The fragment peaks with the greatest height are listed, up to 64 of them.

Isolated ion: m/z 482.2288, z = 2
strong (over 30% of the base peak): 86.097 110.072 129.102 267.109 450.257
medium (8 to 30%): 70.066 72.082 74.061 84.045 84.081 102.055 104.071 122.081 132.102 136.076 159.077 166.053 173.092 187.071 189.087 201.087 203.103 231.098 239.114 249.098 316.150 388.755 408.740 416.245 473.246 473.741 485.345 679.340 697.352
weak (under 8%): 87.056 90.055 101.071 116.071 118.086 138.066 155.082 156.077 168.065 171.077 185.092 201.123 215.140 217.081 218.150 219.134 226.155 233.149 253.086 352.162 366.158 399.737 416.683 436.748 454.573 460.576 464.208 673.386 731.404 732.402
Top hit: HEPETHTL - 90%
Mass error: -2.8 ppm
Bond coverage: 3 of 7
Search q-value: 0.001
Source protein: PR domain zinc finger protein 10 (PRDM10, Q9NQV6)
Measured neutral mass: 962.443 Da
Residues the ladder does not order: H1-E2, P3-H6
Fragment ions: 70.07 -> imm. P; 74.06 -> imm. T; 84.05 -> imm. E-H2O; 86.10 -> imm. L/I; 102.06 -> imm. E; 110.07 -> imm. H; 132.10 -> y1; 215.14 -> y2-H2O; 233.15 -> y2; 239.11 -> a2; 249.10 -> b2-H2O; 267.11 -> b2; 366.16 -> b6++; 416.68 -> b7++; 679.34 -> y6-H2O; 697.35 -> y6

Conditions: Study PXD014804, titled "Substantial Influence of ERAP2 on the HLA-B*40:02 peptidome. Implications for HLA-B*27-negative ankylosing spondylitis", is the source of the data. The sample originates from Homo sapiens. The workflow contained no protease digestion step. The mass spectrometer used was Q Exactive, with HCD as the fragmentation method.